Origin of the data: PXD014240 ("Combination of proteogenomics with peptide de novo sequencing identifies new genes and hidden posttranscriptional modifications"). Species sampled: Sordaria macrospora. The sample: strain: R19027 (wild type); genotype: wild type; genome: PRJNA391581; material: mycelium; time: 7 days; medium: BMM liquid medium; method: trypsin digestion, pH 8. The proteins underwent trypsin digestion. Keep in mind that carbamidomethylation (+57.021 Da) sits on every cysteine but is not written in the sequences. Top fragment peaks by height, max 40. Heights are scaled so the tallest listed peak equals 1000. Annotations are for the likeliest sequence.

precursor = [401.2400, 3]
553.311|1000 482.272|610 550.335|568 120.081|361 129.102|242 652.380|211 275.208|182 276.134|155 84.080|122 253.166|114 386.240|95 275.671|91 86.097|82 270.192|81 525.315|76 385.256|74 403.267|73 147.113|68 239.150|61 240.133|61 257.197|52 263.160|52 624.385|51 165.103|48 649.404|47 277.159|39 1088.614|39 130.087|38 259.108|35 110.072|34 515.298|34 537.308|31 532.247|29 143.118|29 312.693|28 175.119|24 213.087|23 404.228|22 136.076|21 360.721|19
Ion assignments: 147.11 = y1 +K | 275.21 = y2 +K | 403.27 = y3 +Q | 550.34 = y4 +F | 275.67 = y4++ | 649.40 = y5 +V | 360.72 = y6++ +A | 1088.61 = y9 +RPD | 270.19 = b2 +IR | 482.27 = b4 +PD | 553.31 = b5 +A | 277.16 = b5++ | 652.38 = b6 +V | 129.10 = y1-H2O | 130.09 = y1-NH3 | 257.20 = y2-H2O | 385.26 = y3-H2O | 386.24 = y3-NH3 | 253.17 = b2-NH3 | 175.12 = b3-H2O++ | 525.32 = a5 | 624.39 = a6 | 213.09 = internal-PD | 276.13 = internal-FQ | 404.23 = internal-FQK | 84.08 = immonium K-NH3 | 86.10 = immonium L/I | 120.08 = immonium F
Proposed peptide: IRPDAVFQKK
Confidence: 0.99
Modified residues: none | Formula: C55H92N16O14 | Calculated mass: 1200.6979 Da | Error: +0.2 ppm | Matched intensity: 91% | Cleavages seen: 8 of 9 | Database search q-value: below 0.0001 | Neutral mass: 1200.698 Da | Order taken from the database: P3-D4